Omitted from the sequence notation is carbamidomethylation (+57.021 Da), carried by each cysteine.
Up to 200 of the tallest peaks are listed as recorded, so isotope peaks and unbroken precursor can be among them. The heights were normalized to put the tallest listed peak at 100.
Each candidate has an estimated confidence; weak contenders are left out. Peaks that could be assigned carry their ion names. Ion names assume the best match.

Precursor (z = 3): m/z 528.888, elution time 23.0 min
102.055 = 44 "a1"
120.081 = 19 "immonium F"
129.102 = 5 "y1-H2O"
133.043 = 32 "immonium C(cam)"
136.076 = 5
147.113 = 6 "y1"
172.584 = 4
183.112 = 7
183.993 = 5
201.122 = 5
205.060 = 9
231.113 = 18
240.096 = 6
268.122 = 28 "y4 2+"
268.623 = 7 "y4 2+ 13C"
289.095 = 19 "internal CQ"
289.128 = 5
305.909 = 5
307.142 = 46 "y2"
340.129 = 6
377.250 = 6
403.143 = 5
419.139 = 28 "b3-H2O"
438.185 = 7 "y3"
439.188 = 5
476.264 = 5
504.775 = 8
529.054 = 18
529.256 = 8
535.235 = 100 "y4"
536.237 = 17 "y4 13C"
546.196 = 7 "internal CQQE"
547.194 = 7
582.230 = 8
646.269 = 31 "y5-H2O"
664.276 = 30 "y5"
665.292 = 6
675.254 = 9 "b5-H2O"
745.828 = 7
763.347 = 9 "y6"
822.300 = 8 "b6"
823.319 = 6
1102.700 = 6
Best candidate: EFCQQEVEPMCK
P(correct): 99%
Elemental formula: C65H101N17O23S3
Calculated mass: 1583.6418 Da
Cleavages seen: 6 of 11
Protein: Ubiquitin thioesterase OTUB1 (OTUB1, Q96FW1)
Residues: 202-213
Observed mass: 1583.642 Da

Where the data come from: The material is from Homo sapiens. Recorded for this sample: strain: HEK293; material: cells; extract: anti-FLAG immunoprecipitate; treatment: non-targeting siRNA. The proteins were cleaved with trypsin. The technique used to fragment the peptides was HCD.